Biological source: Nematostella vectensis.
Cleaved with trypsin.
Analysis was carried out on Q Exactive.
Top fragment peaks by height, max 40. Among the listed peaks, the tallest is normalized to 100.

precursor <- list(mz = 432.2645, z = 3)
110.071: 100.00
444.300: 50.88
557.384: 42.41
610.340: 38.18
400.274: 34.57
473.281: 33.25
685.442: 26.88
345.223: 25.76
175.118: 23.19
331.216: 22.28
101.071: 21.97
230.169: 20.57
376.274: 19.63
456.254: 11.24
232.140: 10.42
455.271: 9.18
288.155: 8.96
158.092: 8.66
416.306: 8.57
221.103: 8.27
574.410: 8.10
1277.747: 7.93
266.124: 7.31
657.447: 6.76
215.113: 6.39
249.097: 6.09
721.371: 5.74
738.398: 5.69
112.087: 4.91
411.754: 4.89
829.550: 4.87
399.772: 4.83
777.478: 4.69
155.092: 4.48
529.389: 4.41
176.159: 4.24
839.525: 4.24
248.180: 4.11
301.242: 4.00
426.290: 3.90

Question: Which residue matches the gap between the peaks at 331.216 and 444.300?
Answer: The separation is 113.084, consistent with leucine or isoleucine (L/I) at residue mass 113.084.

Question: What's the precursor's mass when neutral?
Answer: The m/z less the proton mass (1.00728), all multiplied by 3, is 1293.772 Da.

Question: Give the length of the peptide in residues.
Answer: The peptide has 9 residues.

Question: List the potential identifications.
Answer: [TMT6plex]-TILQHQLGR (prob. 99%)

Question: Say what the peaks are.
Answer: 101.071 = Imm-Q | 110.071 = Imm-H | 112.087 = Imm-R-NH3 | 158.092 = y1-NH3 | 175.118 = y1 | 215.113 = y2-NH3 | 230.169 = tag ion | 232.140 = y2 | 266.124 = internal QH | 331.216 = b1 | 345.223 = y3 | 411.754 = b5++ | 416.306 = a2 | 426.290 = b2-H2O | 444.300 = b2 | 455.271 = y4-H2O | 456.254 = y4-NH3 | 473.281 = y4 | 529.389 = a3 | 557.384 = b3 | 610.340 = y5 | 657.447 = a4 | 685.442 = b4 | 721.371 = y6-NH3 | 738.398 = y6

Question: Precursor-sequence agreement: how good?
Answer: Theory gives m/z 432.2646; the error is then -0.3 ppm.